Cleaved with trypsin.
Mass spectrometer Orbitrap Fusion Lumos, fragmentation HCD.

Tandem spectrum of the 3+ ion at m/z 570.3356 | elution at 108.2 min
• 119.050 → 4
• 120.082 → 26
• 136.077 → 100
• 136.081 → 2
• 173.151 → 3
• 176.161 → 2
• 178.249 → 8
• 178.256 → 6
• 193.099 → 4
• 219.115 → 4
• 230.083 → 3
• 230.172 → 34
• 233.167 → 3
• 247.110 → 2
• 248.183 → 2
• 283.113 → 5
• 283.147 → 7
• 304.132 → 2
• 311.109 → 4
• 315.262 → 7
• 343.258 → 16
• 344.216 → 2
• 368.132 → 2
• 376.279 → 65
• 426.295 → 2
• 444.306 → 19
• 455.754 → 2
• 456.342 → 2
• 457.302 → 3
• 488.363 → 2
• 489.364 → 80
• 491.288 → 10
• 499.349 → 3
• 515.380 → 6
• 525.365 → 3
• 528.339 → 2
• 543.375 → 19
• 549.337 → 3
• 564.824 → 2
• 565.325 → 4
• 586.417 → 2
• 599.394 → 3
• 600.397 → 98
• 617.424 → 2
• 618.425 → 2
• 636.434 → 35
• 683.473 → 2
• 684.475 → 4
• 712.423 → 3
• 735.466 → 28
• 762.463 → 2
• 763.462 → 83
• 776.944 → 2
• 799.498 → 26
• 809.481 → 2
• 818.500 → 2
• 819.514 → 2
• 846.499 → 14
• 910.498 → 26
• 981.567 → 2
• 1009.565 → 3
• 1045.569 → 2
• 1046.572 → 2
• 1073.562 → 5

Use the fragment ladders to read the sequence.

The precursor at m/z 570.3356 with charge 3+ has a neutral mass of 1707.985 Da.

Series: y; read from: C-terminus; start: water plus a proton (19.018):
y1 376.279: +357.261 = K(+229.16)
y2 489.364: +113.085 = L/I
y3 636.434: +147.070 = F
y4 799.498: +163.064 = Y
From the final y ion to the whole peptide (MH+): 909.49 = a gap that this step does not resolve

b ladder, read from the N-terminal end, beginning with a proton (1.007):
b1 343.258: +342.251 = L/I with the terminal +229.16
b2 444.306: +101.048 = T
b3 543.375: +99.069 = V
b4 600.397: +57.022 = G
b5 763.462: +163.065 = Y
b6 910.498: +147.036 = M(+15.99)
b7 1073.562: +163.064 = Y
Subtracting water and the last b ion from MH+: 617.42 = a gap that this step does not resolve

Peptide: (tmt)-ITVGYM(ox)YFLK(tmt) | calculated mass: 1707.968 Da. The steps do not tell L from I, so the letters chosen there are not shown by the ladders.

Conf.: 99%
Labelled peaks:
* 120.08 = immonium F
* 136.08 = immonium Y
* 230.17 = cleaved tag
* 283.11 = int(YM(ox)-CO)
* 311.11 = int(YM(ox))
* 315.26 = a1
* 343.26 = b1
* 368.13 = int(GYM(ox))
* 376.28 = y1
* 426.30 = b2-H2O
* 444.31 = b2
* 489.36 = y2
* 515.38 = a3
* 525.37 = b3-H2O
* 543.38 = b3
* 600.40 = b4
* 618.43 = y3-H2O
* 636.43 = y3
* 735.47 = a5
* 763.46 = b5
* 799.50 = y4
* 846.50 = b6-CH4SO
* 910.50 = b6
* 1009.57 = b7-CH4SO
* 1045.57 = a7
* 1073.56 = b7